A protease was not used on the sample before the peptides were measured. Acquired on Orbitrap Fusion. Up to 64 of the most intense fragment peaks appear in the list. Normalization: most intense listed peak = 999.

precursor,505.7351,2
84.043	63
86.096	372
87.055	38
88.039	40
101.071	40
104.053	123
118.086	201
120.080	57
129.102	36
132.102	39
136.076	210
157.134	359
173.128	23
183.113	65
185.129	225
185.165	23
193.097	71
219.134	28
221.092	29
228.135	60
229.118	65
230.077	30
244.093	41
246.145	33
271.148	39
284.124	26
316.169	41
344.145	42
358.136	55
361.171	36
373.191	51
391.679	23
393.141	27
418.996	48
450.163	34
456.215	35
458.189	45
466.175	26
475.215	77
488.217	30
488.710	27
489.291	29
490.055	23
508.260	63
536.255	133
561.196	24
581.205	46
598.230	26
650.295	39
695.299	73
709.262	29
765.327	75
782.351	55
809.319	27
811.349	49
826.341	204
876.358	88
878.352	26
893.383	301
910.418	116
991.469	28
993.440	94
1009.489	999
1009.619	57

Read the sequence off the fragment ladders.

A precursor at m/z 505.7351 with charge 2+ means a neutral mass of 1009.456 Da.

Beginning at water plus a proton (19.018), read the y ions from the C-terminus:
y1 118.086: +99.068 = V
y2 246.145: +128.059 = Q
y3 361.171: +115.026 = D
y4 475.215: +114.044 = N
y6 695.299: +220.084 = a gap, perhaps G + Y
y7 826.341: +131.042 = M
Subtract the last y ion from the whole peptide (MH+): 184.12 = a gap, perhaps A + L/I

b series, reading in from the N-terminus, initial value a proton (1.007):
b2 185.129: +184.122 = a gap, perhaps A + L/I
b3 316.169: +131.040 = M
b4 373.191: +57.022 = G
b5 536.255: +163.064 = Y
b6 650.295: +114.040 = N
b7 765.327: +115.032 = D
b8 893.383: +128.056 = Q
The gap from the last b ion to the whole peptide (MH+, less water) is 99.07, which corresponds to V

Sequence with mass gaps: <184.122>MGYNDQV.

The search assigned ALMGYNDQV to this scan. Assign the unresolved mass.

184.122 Da is AL, whose residues add up to 184.121.
Calculated mass 1009.454 Da; observed 1009.456 Da.

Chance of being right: 0.99
Fragment annotation: 118.086 is y1, 246.145 is y2, 361.171 is y3, 475.215 is y4, 695.299 is y6, 826.341 is y7, 185.129 is b2, 316.169 is b3, 373.191 is b4, 536.255 is b5, 650.295 is b6, 765.327 is b7, 893.383 is b8, 228.135 is y2-H2O, 229.118 is y2-NH3, 344.145 is y3-NH3, 458.189 is y4-NH3, 809.319 is y7-NH3, 876.358 is b8-NH3, 157.134 is a2, 508.260 is a5, 193.097 is internal-GY-CO, 221.092 is internal-GY, 230.077 is internal-ND, 244.093 is internal-DQ, 358.136 is internal-NDQ, 393.141 is internal-YND, 450.163 is internal-GYND, 466.175 is internal-MGYN, 86.096 is immonium L/I, 87.055 is immonium N, 88.039 is immonium D, 101.071 is immonium Q, 104.053 is immonium M, 136.076 is immonium Y